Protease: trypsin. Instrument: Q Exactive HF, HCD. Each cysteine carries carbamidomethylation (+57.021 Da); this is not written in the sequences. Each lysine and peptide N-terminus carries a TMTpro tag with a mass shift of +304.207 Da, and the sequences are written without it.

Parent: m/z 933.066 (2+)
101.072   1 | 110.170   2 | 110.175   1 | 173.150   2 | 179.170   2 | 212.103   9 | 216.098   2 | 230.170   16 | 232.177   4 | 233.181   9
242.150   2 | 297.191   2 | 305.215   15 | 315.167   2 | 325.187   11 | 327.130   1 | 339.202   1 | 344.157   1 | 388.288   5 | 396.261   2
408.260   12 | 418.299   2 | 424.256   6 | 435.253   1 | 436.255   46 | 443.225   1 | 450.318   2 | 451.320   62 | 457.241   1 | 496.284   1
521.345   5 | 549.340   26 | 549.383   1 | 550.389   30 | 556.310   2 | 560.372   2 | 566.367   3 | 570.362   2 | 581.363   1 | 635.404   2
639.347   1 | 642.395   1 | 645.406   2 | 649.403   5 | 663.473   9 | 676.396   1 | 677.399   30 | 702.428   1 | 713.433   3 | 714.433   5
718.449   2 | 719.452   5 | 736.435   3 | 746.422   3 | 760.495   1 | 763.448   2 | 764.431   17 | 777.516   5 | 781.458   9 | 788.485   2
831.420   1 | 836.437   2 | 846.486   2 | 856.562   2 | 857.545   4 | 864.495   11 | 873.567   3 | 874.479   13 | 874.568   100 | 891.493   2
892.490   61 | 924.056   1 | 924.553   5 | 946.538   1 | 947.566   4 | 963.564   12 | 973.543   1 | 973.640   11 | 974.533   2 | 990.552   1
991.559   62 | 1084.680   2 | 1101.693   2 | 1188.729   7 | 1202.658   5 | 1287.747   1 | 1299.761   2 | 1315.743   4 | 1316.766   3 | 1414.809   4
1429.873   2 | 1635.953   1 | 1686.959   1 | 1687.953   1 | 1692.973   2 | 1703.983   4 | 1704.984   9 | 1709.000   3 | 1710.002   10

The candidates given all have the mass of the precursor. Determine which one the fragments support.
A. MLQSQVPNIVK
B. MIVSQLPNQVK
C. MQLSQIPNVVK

A (MLQSQVPNIVK).

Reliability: very strong, 99%
Peak assignments:
- y1, 451.320
- y2, 550.389
- y3, 663.473
- y4, 777.516
- y5, 874.568
- y6, 973.640
- y7, 1101.693
- y8, 1188.729
- y10, 1429.873
- b1, 436.255
- b2, 549.340
- b3, 677.399
- b4, 764.431
- b5, 892.490
- b6, 991.559
- b8, 1202.658
- b9, 1315.743
- b10, 1414.809
- y4-NH3, 760.495
- y5-NH3, 857.545
- y7-NH3, 1084.680
- y9-NH3, 1299.761
- b4-H2O, 746.422
- b5-H2O, 874.479
- b6-H2O, 973.543
- b6-NH3, 974.533
- a1, 408.260
- a2, 521.345
- a3, 649.403
- a4, 736.435
- a5, 864.495
- a6, 963.564
- a9, 1287.747
- precursor-H2O++, 924.056
- precursor-NH3++, 924.553
- int(PN), 212.103
- int(QS), 216.098
- int(LQ), 242.150
- int(SQV), 315.167
- int(QVP), 325.187
- int(QSQ), 344.157
- int(VPNI), 424.256
- int(QSQV), 443.225
- int(LQSQ), 457.241
- imm. Q, 101.072
- cleaved tag, 305.215